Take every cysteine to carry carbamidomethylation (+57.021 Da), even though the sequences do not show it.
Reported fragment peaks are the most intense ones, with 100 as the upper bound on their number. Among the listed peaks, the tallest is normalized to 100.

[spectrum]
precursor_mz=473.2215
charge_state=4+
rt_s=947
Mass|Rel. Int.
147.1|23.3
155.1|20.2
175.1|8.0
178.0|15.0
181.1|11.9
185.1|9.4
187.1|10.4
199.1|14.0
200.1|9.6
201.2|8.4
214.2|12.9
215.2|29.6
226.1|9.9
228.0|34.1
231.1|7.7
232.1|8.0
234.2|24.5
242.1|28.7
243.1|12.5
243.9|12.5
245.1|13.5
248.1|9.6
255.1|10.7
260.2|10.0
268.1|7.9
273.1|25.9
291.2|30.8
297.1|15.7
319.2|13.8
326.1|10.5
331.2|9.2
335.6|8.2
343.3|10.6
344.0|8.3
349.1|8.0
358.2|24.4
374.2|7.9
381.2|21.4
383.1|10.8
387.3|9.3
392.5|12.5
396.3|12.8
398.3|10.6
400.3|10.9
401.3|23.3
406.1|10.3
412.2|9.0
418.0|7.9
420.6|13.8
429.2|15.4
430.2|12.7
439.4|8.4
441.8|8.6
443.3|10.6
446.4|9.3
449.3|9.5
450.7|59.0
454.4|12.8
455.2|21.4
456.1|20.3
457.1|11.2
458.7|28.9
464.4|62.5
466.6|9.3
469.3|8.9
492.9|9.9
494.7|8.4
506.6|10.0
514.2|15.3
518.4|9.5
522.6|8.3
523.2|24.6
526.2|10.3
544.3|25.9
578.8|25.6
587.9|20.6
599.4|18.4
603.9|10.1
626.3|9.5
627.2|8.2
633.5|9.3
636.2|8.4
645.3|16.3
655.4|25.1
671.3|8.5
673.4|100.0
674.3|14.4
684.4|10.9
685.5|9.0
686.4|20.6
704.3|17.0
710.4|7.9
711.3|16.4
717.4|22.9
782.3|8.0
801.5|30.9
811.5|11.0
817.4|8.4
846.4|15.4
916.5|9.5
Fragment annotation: y1 = 155.1 | a2 = 215.2 | y2 = 291.2 | b3 = 358.2 | b5 = 514.2 | y9^2 = 523.2 | y10^2 = 587.9 | y5 = 599.4 | y11^2 = 645.3 | y6 = 686.4 | y13^2 = 717.4 | y7 = 801.5 | y8 = 916.5
Candidates, best first:
1. IEDVGSDEEDDSGK(+8)DK(+8)K(+8) [99%]
Chemical formula: C56[13C]18H120N14[15N]6O36 | Calculated monoisotopic mass: 1888.8600 Da | Precursor error: -1.6 ppm | Intensity explained: 18% | Cleavages seen: 12 of 16

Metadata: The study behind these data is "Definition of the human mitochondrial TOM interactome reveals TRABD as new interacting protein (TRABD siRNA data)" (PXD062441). Source organism: Homo sapiens. The sample: strain: HEK293 Flp-In T-REx; material: whole cell lysate; medium: SILAC DMEM high glucose with 10% dialyzed FBS; time: 72 h after siRNA transfection; silac mix: TRABD siRNA versus non-targeting siRNA. Enzyme used for proteolysis: trypsin. How were the spectra acquired? On Orbitrap Ascend, using HCD. Low-resolution MS/MS; allow 0.5 m/z on fragment masses.